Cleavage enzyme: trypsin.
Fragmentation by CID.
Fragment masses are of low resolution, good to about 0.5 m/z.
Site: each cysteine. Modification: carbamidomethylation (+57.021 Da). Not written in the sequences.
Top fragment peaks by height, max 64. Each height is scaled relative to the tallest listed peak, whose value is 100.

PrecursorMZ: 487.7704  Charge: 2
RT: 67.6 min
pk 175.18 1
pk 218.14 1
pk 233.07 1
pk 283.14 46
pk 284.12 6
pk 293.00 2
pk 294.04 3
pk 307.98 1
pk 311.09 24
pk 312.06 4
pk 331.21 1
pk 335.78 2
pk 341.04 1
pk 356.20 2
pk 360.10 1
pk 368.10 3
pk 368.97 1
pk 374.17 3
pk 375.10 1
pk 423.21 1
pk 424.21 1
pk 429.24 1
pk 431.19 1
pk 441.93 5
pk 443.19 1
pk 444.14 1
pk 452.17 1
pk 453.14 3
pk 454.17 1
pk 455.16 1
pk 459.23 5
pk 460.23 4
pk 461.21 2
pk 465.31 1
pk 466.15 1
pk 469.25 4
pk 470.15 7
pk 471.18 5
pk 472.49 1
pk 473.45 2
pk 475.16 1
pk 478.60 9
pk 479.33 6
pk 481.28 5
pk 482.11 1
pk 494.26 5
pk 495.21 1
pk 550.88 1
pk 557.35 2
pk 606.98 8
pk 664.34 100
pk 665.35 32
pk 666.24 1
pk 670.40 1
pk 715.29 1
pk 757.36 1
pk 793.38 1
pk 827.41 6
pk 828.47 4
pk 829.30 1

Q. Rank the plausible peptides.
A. FYGLYIAK
Confidence: confident

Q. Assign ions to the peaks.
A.
| m/z | ion |
|---|---|
| 283.14 | a2 |
| 294.04 | b2-NH3 |
| 311.09 | b2 |
| 368.10 | b3 |
| 453.14 | a4 |
| 478.60 | prec-H2O++ |
| 481.28 | b4 |
| 482.11 | b4 M+1 |
| 494.26 | y4 |
| 495.21 | y4 M+1 |
| 664.34 | y6 |
| 665.35 | y6 M+1 |
| 827.41 | y7 |

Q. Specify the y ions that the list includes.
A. y4, y6 and y7.

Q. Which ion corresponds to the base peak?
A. The ion at m/z 664.34 is y6, corresponding to the last 6 residues (GLYIAK), charge 1+.

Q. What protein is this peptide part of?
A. Peptide transporter CstA (cstA, P15078), residues 51 to 58.